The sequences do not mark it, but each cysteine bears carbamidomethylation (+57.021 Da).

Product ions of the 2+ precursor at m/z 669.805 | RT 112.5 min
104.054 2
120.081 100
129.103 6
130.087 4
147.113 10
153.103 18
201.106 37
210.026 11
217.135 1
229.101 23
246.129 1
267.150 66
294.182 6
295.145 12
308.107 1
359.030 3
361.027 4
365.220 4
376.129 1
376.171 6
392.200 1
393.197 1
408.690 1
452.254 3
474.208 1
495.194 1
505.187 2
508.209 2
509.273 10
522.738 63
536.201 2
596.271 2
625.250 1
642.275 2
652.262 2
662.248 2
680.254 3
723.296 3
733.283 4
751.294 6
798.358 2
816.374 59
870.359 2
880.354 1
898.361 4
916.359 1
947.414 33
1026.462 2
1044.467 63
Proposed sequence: FFPMFCGSAFK 0.99
PTMs: only the fixed ones | Molecular formula: C65H87N13O14S2 | Intensity explained: 88% | Backbone bonds with an ion: 9 of 10 | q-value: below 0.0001 | Neutral mass: 1337.595 Da
Identified fragments:
- 147.113: y1+ +K
- 294.182: y2+ +F
- 365.220: y3+ +A
- 452.254: y4+ +S
- 509.273: y5+ +G
- 816.374: y7+ +FC
- 408.690: y7++
- 947.414: y8+ +M
- 474.208: y8++
- 1044.467: y9+ +P
- 522.738: y9++
- 596.271: y10++ +F
- 295.145: b2+ +FF
- 392.200: b3+ +P
- 129.103: y1-H2O+
- 130.087: y1-NH3+
- 798.358: y7-H2O+
- 1026.462: y9-H2O+
- 267.150: a2+
- 201.106: PM-CO internal
- 229.101: PM internal
- 308.107: FC internal
- 376.129: CGSA internal
- 376.171: FPM internal
- 536.201: PMFC internal
- 680.254: PMFCGS internal
- 104.054: immonium M
- 120.081: immonium F

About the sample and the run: Cleaved with trypsin. The measurements were made on Q Exactive.